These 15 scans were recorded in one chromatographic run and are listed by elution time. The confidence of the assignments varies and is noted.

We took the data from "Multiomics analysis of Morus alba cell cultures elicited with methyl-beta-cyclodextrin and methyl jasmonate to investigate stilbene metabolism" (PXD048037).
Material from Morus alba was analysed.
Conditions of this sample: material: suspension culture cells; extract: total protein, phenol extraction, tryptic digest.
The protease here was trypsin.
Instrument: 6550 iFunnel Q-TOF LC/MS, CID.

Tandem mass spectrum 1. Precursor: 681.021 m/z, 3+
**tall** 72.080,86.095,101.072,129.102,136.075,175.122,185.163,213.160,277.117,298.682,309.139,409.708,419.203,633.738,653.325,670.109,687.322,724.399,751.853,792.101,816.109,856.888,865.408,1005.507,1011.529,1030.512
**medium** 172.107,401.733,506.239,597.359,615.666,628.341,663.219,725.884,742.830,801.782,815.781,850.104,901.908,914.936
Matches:
  VLVNIEQQSPDIAQGVHGH: 80%
  something else: 20%
Peak assignments: 506.239 (y5); 409.708 (y8++); 1030.512 (y10); 687.322 (y13++); 751.853 (y14++); 865.408 (y16++); 914.936 (y17++); 213.160 (b2); 1011.529 (b9); 309.139 (y6-NH3++); 742.830 (y14-H2O++); 856.888 (y16-NH3++); 185.163 (a2); 72.080 (imm(V)); 86.095 (imm(L/I))

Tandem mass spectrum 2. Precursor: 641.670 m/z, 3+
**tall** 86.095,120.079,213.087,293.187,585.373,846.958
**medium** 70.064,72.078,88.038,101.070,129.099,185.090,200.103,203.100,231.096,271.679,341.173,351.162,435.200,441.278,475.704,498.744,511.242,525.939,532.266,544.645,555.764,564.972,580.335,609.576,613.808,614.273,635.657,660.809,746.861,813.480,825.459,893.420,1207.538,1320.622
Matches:
  ETPEAHVFQADLPGLK[+43.0058]K: 30%
  ETPEAHVFQADLPGLKK[+43.0058]: 10%
  something else: 60%
Localization is not certain.
Peak assignments, assuming the first: 585.373 (y5); 293.187 (y5++); 813.480 (y7); 580.335 (y10++); 846.958 (y15++); 564.972 (y15+++); 231.096 (b2); 555.764 (b10++); 746.861 (b14++); 213.087 (b2-H2O); 893.420 (b8-H2O); 511.242 (b9-H2O++); 1207.538 (b11-H2O); 1320.622 (b12-H2O); 660.809 (b12-H2O++); 203.100 (a2); 635.657 (precursor-H2O+++); 200.103 (internal QA); 435.200 (internal PEAH); 70.064 (imm(P)); 86.095 (imm(L/I)); 101.070 (imm(Q)); 120.079 (imm(F))

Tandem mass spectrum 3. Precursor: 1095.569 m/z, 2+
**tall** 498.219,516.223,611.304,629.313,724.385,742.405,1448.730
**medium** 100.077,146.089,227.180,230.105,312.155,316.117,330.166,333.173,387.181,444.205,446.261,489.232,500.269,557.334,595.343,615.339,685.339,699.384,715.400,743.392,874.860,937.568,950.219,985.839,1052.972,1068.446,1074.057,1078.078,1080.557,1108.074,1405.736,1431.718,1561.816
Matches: unknown

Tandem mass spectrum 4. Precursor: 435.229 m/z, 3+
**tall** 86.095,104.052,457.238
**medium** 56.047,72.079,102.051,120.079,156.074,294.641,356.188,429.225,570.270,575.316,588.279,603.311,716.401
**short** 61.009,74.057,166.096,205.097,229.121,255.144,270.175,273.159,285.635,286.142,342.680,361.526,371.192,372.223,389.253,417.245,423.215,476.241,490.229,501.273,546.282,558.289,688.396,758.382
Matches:
  FGIVEGLMTTVH: 99%
Peak assignments: 156.074 (y1); 255.144 (y2); 356.188 (y3); 457.238 (y4); 229.121 (y4++); 588.279 (y5); 294.641 (y5++); 758.382 (y7); 205.097 (b2); 417.245 (b4); 546.282 (b5); 603.311 (b6); 716.401 (b7); 570.270 (y5-H2O); 285.635 (y5-H2O++); 389.253 (a4); 575.316 (a6); 688.396 (a7); 429.225 (precursor-H2O+++); 72.079 (imm(V)); 86.095 (imm(L/I)); 104.052 (imm(M)); 120.079 (imm(F))

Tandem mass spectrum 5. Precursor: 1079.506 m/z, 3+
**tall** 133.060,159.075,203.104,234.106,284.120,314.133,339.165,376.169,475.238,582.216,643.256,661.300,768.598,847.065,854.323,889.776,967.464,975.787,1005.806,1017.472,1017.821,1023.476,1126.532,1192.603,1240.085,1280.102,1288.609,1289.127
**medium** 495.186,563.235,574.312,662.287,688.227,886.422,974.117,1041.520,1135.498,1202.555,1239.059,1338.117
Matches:
  DAPMFVVGVNEHEYKPELDIVSNASC[+57.0215]TTN: 90%
Peak assignments: 133.060 (y1); 234.106 (y2); 495.186 (y4); 582.216 (y5); 854.323 (y8); 1239.059 (y22++); 1288.609 (y23++); 1338.117 (y24++); 1017.472 (y27+++); 284.120 (b3); 661.300 (b6); 1280.102 (y23-NH3++); 159.075 (a2); 376.169 (internal PMF); 475.238 (internal PMFV)

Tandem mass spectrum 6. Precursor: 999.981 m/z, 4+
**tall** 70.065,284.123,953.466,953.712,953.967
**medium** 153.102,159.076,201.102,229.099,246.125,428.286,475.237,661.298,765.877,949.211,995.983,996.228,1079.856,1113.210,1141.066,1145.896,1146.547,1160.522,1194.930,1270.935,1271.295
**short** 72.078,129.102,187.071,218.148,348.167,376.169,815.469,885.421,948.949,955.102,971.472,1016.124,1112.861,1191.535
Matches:
  DAPMFVVGVNEHEYKPELNVVSNASC[+57.0215]TTNC[+57.0215]LAPLAK and a sodium ion in place of a proton (+21.982 Da), position not fixed by the fragments: 40%
  something else: 60%
Peak assignments: 218.148 (y2); 428.286 (y4); 1141.066 (y21++); 1079.856 (y29+++); 1112.861 (y30+++); 1145.896 (y31+++); 1194.930 (y32+++); 1270.935 (y34+++); 953.466 (y34++++); 187.071 (b2); 284.123 (b3); 661.298 (b6); 129.102 (y1-H2O); 159.076 (a2); 376.169 (internal PMF); 475.237 (internal PMFV); 70.065 (imm(P)); 953.712 (y34++++ isotope); 953.967 (y34++++ 2nd isotope)

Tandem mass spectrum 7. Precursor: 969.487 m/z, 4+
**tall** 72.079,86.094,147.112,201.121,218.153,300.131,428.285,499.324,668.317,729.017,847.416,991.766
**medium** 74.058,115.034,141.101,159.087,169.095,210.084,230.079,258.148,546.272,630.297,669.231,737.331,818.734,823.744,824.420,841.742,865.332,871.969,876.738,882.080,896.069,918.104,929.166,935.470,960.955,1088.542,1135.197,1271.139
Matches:
  APMFVVGVNEHEYKPELDIVSNASC[+57.0215]TTNC[+57.0215]LAPLAK: 90%
Peak assignments: 147.112 (y1); 218.153 (y2); 428.285 (y4); 499.324 (y5); 668.317 (y12++); 169.095 (b2); 546.272 (b5); 737.331 (b13++); 823.744 (b22+++); 847.416 (b23+++); 201.121 (y2-NH3); 141.101 (a2); 72.079 (imm(V)); 86.094 (imm(L/I))

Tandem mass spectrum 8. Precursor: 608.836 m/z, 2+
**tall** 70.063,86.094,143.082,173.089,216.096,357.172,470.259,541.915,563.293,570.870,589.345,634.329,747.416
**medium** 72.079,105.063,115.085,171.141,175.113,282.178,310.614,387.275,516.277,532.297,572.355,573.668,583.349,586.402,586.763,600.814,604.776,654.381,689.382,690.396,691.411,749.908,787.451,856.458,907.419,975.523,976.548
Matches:
  [+43.0058]-VVDLLAPYQR: 90%
Peak assignments: 563.293 (y4); 634.329 (y5); 747.416 (y6); 975.523 (y8); 143.082 (b1); 357.172 (b3); 470.259 (b4); 583.349 (b5); 654.381 (b6); 115.085 (a1); 282.178 (internal LAP); 70.063 (imm(P)); 72.079 (imm(V)); 86.094 (imm(L/I))

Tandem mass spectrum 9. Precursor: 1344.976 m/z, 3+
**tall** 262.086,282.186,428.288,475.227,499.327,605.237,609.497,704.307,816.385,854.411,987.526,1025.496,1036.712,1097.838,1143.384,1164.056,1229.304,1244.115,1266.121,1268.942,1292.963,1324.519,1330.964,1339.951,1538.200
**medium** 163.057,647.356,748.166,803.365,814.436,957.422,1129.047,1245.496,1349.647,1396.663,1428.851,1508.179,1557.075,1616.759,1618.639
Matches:
  [+43.0058]-DAPMFVVGVNEHEYKPELDIVSNASC[+57.0215]TTNC[+57.0215]LAPLAK: 30%
  something else: 70%
Peak assignments: 428.288 (y4); 499.327 (y5); 987.526 (y9); 605.237 (b5); 704.307 (b6); 803.365 (b7); 1164.056 (b20++); 1349.647 (b24++); 1129.047 (y21-NH3++)

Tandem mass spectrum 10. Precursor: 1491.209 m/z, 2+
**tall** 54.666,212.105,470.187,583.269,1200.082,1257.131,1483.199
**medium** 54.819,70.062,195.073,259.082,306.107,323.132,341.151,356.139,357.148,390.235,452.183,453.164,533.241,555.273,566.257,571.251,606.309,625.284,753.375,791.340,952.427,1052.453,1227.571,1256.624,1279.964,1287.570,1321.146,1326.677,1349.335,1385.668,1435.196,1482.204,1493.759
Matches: no confident match

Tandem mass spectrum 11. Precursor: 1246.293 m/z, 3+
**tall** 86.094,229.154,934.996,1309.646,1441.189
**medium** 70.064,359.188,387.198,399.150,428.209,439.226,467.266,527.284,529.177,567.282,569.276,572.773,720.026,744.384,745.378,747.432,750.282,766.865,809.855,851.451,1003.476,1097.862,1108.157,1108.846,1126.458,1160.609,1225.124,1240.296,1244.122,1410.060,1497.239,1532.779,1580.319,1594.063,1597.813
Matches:
  GSITSVQAIYVPADDLTDPAPATTFAHLDATTVLSR + a sodium ion in place of a proton (+21.982 Da) (site open): 40%
  something else: 60%
Peak assignments: 747.432 (y7); 1532.779 (y14); 934.996 (y18++); 1309.646 (y25++); 1497.239 (y28++); 359.188 (b4); 744.384 (b8); 428.209 (b5-H2O); 527.284 (b6-H2O); 1240.296 (precursor-H2O+++); 70.064 (imm(P)); 86.094 (imm(L/I))

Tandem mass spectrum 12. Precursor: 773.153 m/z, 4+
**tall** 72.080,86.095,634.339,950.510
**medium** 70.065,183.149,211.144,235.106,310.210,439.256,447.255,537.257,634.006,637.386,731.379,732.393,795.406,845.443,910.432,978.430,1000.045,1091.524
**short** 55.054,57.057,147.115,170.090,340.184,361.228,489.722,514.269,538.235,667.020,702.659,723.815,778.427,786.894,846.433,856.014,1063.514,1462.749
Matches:
  YAVICQENGLVPIVEPEILVDGPHDIEK: 90%
Peak assignments: 147.115 (y1); 795.406 (y7); 910.432 (y8); 731.379 (y13++); 845.443 (y15++); 950.510 (y17++); 634.006 (y17+++); 1000.045 (y18++); 667.020 (y18+++); 732.393 (y27++++); 235.106 (b2); 447.255 (b4); 978.430 (b9); 1091.524 (b10); 786.894 (y14-H2O++); 183.149 (internal PI-CO); 211.144 (internal PI); 439.256 (internal PIVE); 70.065 (imm(P)); 72.080 (imm(V)); 86.095 (imm(L/I)); 634.339 (y17+++ isotope)

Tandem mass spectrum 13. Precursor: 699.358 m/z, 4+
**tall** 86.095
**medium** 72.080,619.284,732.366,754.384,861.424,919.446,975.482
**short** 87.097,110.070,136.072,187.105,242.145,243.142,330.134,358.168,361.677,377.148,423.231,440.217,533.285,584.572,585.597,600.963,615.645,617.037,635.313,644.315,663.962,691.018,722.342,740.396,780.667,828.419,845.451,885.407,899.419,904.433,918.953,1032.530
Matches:
  AK[+43.0058]DFNILLDDVAITHLSYSPEFSR: 30%
  [+43.0058]-AKDFNILLDDVAITHLSYSPEFSR: 5%
  something else: 65%
Localization is not certain.
Peak assignments, assuming the first: 635.313 (y5); 722.342 (y6); 361.677 (y6++); 885.407 (y7); 754.384 (y13++); 861.424 (y15++); 918.953 (y16++); 975.482 (y17++); 243.142 (b2); 358.168 (b3); 619.284 (b5); 732.366 (b6); 845.451 (b7); 423.231 (b7++); 828.419 (b7-NH3); 72.080 (imm(V)); 86.095 (imm(L/I)); 110.070 (imm(H))

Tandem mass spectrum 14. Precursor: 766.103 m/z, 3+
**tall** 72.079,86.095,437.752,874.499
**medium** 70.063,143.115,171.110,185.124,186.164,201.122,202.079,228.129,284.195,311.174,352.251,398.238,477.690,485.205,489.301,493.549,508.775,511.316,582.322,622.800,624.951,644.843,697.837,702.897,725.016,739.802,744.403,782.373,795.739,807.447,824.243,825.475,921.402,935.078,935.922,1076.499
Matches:
  AIVNLISNPVNSTVPIAAEVFK: 60%
  something else: 40%
Peak assignments: 874.499 (y8); 437.752 (y8++); 185.124 (b2); 284.195 (b3); 398.238 (b4); 511.316 (b5); 825.475 (b8); 201.122 (internal IS); 202.079 (internal SN); 70.063 (imm(P)); 72.079 (imm(V)); 86.095 (imm(L/I))

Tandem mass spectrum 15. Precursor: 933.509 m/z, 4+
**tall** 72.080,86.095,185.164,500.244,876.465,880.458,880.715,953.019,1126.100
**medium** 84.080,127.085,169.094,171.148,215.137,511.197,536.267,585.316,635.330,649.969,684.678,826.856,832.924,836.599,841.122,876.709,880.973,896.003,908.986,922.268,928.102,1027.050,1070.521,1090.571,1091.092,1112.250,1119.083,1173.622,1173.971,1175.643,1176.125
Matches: no confident match